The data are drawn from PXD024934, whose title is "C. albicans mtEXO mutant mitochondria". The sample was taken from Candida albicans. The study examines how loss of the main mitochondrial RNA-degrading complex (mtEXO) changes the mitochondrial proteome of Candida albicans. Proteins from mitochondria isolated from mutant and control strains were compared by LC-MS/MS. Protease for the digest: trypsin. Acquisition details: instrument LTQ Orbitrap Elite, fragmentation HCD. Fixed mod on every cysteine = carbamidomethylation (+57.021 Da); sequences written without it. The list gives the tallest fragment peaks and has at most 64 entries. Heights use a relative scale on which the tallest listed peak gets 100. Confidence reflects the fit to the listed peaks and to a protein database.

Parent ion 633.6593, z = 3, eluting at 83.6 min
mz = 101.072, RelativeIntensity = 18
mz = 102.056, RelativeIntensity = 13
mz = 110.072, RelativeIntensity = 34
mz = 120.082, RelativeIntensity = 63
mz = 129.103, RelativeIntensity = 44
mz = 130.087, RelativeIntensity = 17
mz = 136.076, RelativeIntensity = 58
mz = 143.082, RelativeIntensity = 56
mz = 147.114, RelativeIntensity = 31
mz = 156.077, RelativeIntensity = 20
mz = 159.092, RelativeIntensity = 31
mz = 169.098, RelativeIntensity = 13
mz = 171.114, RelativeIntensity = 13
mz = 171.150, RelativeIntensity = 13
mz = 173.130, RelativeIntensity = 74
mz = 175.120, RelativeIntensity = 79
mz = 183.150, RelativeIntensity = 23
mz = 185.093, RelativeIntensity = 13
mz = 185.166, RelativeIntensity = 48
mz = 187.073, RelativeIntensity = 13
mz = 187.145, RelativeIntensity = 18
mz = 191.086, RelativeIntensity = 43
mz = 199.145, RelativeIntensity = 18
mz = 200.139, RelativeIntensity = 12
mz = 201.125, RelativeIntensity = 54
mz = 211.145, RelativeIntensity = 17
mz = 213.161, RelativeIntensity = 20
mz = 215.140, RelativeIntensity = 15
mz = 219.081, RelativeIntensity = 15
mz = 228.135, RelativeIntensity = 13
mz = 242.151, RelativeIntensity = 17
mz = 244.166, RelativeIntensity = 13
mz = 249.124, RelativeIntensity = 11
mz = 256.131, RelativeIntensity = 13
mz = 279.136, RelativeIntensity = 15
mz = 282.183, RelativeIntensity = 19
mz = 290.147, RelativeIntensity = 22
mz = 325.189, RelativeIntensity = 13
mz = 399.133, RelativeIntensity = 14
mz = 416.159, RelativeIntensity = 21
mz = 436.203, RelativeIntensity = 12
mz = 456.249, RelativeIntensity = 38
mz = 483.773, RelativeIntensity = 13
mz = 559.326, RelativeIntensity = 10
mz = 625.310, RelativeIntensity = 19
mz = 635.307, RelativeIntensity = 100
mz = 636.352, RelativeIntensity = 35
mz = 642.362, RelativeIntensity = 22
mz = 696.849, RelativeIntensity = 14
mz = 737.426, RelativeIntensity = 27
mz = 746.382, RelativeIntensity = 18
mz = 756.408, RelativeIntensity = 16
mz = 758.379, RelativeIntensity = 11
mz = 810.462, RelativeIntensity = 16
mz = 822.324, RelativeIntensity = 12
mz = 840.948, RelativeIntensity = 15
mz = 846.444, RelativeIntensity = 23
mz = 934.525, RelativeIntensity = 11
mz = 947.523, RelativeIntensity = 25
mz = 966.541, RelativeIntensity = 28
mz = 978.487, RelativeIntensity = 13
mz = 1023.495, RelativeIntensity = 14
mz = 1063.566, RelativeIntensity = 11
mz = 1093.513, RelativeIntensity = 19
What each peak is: 175.120: y1 +R | 810.462: y7 | 947.523: y8 +H | 840.948: y15^2 | 219.081: b2 +SM | 191.086: a2 | 101.072: immonium Q | 102.056: immonium E | 110.072: immonium H | 120.082: immonium F
Sequences that fit:
- SMSSGLEFIHSQGIIHR	0.90
Formula: C82H131N25O25S
Calculated mass: 1897.9469 Da
Intensity explained: 20%
Bond coverage: 4 of 16
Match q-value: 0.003
Species: Candida albicans
Order not shown by the fragments: S1-M2, S3-I9, S11-H16